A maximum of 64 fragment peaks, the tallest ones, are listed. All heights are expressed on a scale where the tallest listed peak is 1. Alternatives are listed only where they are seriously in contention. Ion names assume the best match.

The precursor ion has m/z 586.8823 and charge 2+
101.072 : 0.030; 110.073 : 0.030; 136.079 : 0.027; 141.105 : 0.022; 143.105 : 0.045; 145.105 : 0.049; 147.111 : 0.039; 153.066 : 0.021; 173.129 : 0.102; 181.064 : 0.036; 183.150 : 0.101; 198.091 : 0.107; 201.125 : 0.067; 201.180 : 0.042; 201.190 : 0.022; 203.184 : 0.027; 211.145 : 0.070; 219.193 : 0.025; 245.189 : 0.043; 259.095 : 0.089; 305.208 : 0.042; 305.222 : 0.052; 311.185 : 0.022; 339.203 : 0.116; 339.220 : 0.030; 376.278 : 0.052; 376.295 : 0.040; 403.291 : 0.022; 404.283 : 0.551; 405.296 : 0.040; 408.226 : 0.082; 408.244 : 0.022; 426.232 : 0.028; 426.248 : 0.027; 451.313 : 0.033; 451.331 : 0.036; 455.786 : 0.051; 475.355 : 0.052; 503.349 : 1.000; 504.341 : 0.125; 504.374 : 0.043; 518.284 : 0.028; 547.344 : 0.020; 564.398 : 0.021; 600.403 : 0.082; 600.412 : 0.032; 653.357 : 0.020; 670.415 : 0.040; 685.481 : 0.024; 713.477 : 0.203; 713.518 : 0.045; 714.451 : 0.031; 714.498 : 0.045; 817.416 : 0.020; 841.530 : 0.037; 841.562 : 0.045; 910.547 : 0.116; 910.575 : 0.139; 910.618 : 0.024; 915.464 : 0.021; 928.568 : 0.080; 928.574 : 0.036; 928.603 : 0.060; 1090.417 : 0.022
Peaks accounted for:
m/z 245.189: y2 +LL
m/z 670.415: y6
m/z 404.283: b1 +[+304.2054]-V
m/z 503.349: b2 +V
m/z 600.403: b3 +P
m/z 713.477: b4 +I
m/z 841.530: b5 +Q
m/z 928.574: b6 +S
m/z 910.575: b6-H2O
m/z 475.355: a2
m/z 173.129: int(SL-CO)
m/z 183.150: int(PI-CO)
m/z 201.125: int(SL)
m/z 211.145: int(PI)
m/z 339.203: int(PIQ)
m/z 426.232: int(PIQS)
m/z 101.072: imm(Q)
Match: [+304.2054]-VVPIQSLL, probability 0.95
Mass error: +1.5 ppm
Share of listed intensity explained: 58%
Cleavages seen: 6 of 7
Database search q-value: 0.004
Specificity: one end was not made by the enzyme

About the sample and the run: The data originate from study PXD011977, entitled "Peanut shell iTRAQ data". The biological material was derived from Arachis hypogaea. Sample conditions: run type: fraction series; material: shell; extract: high-pH reversed-phase peptide fraction; itraq channels: mixed treatment conditions. The digestion used trypsin. Measurements were performed with TripleTOF 5600 as the instrument.